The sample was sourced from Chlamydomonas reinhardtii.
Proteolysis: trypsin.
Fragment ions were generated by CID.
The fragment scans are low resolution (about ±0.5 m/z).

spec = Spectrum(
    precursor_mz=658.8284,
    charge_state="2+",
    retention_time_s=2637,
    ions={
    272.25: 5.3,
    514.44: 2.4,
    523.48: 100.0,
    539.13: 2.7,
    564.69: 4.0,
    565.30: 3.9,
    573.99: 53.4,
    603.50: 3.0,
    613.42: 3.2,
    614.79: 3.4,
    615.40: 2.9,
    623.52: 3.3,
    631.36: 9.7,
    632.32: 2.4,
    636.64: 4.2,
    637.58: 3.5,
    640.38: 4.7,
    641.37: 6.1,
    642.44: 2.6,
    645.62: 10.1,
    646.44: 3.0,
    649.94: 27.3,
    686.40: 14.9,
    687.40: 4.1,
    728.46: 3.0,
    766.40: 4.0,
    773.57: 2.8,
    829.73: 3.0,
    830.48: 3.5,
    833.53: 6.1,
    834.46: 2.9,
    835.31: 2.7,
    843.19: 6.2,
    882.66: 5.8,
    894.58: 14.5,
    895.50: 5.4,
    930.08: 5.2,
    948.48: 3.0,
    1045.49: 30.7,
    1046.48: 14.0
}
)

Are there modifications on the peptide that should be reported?
Nope.

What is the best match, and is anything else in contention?
GITPDFPADVER
Confidence in the match: 0.99

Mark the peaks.
272.25: b3; 523.48: y9^2+; 573.99: y10^2+; 613.42: b6-H2O; 631.36: b6; 632.32: b6 M+1; 649.94: p-H2O^2+; 686.40: y6; 687.40: y6 M+1; 728.46: b7; 833.53: y7; 834.46: y7 M+1; 948.48: y8; 1045.49: y9; 1046.48: y9 M+1

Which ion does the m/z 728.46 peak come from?
m/z 728.46 is due to b7, that is, the first 7 residues (GITPDFP), charge 1+.

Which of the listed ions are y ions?
y6, y7, y8, y9 and y10.

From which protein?
Chloroplast ribonuclease (RNB2, A3RLY2), residues 574 to 585 (not unique: other genes encoding it, 1).